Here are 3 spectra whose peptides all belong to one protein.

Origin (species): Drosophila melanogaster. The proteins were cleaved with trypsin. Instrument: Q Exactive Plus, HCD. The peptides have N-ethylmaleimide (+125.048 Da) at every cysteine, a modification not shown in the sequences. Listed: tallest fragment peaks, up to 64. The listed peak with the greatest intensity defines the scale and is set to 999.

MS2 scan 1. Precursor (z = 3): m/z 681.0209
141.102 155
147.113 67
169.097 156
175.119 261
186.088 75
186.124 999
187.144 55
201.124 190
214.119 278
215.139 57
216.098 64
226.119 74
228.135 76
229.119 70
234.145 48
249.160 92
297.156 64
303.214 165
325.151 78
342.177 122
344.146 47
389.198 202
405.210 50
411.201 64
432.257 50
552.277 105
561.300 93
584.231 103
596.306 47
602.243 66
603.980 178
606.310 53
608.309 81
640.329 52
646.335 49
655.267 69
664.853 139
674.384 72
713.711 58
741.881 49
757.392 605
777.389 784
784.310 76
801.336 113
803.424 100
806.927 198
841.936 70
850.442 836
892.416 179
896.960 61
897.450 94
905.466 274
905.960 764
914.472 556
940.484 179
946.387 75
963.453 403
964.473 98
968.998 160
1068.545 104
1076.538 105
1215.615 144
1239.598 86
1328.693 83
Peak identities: 186.124 (a2); 850.442 (y14²⁺); 905.960 (y15-NH3²⁺); 757.392 (y12²⁺); 914.472 (y15²⁺); 214.119 (b2); 905.466 (y15-H2O²⁺); 175.119 (y1); 806.927 (y13²⁺); 940.484 (y7); 303.214 (y2); 1215.615 (y9); 664.853 (y10²⁺); 342.177 (b3); 1068.545 (y8); 803.424 (y6); 561.300 (y4); 1328.693 (y10); 608.309 (y9²⁺); 325.151 (b3-NH3); 228.135 (int(VQ)); 186.088 (int(GQ)); 674.384 (y5); 841.936 (y14-NH3²⁺); 411.201 (b4-H2O); 216.098 (int(QS)); 432.257 (y3)
Best candidate: NVQSVGQLFQHEIEEKR (prob. 0.99)

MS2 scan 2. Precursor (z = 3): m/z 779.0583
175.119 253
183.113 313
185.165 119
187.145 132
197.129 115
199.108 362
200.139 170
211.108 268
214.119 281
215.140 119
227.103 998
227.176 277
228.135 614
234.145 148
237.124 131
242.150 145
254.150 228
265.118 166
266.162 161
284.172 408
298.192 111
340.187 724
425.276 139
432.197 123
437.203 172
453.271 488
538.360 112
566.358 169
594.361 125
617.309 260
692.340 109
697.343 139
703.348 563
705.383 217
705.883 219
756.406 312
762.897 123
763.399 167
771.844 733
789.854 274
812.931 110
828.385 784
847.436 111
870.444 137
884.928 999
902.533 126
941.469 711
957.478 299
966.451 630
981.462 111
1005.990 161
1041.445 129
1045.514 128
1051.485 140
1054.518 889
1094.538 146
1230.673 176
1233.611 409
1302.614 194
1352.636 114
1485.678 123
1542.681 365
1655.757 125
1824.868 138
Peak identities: 884.928 (y14²⁺); 227.103 (int(PE)); 1054.518 (y17²⁺); 828.385 (y13²⁺); 771.844 (y12²⁺); 340.187 (int(PEI)); 941.469 (y15²⁺); 228.135 (b2); 703.348 (y17³⁺); 453.271 (int(PEIL)); 284.172 (y2); 1542.681 (y12); 199.108 (int(PE-CO)); 756.406 (y6); 957.478 (y8); 227.176 (int(IL)); 211.108 (b2-NH3); 437.203 (b4-NH3); 200.139 (a2); 566.358 (int(PEILI)); 1005.990 (y16²⁺); 266.162 (y2-H2O); 1094.538 (y9); 870.444 (y7); 1045.514 (y17-H2O²⁺); 1655.757 (y13)
Best candidate: INPEILIGCYHSNPEFVHK (prob. 0.99)

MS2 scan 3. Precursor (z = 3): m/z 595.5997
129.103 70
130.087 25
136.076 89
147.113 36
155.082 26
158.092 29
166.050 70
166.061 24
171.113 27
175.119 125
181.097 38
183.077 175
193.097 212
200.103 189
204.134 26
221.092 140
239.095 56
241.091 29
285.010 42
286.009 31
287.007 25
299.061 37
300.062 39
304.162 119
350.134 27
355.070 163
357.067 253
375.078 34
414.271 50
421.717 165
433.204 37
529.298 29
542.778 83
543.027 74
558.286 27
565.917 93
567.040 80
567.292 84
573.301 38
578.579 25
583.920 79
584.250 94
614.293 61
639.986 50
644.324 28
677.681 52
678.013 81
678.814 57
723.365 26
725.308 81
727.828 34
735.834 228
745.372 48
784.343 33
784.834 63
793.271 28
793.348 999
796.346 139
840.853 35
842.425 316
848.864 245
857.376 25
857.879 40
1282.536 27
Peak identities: 793.348 (y12²⁺); 848.864 (y13-NH3²⁺); 735.834 (y11²⁺); 200.103 (b2); 183.077 (b2-NH3); 796.346 (y6); 175.119 (y1); 304.162 (y2); 136.076 (immonium Y); 725.308 (y5); 784.834 (y12-NH3²⁺); 614.293 (y9²⁺); 678.814 (y10²⁺); 857.879 (y13²⁺ 13C); 433.204 (y3); 784.343 (y12-H2O²⁺); 158.092 (y1-NH3); 857.376 (y13²⁺)
Best candidate: AQDNERFQAEYEER (prob. 0.99)
Probable second peptide in the scan: GYEPTDDPVAK (2+), giving 147.113 (y1); 221.092 (b2); 350.134 (b3); 414.271 (y4); 529.298 (y5); 644.324 (y6); 745.372 (y7); 842.425 (y8)

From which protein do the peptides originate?
LD36341p (Smg5, Q9V414).

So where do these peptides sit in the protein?
NVQSVGQLFQHEIEEKR (62-78), AQDNERFQAEYEER (419-432), INPEILIGCYHSNPEFVHK (722-740).

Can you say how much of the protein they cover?
50 of 1177 residues (4%).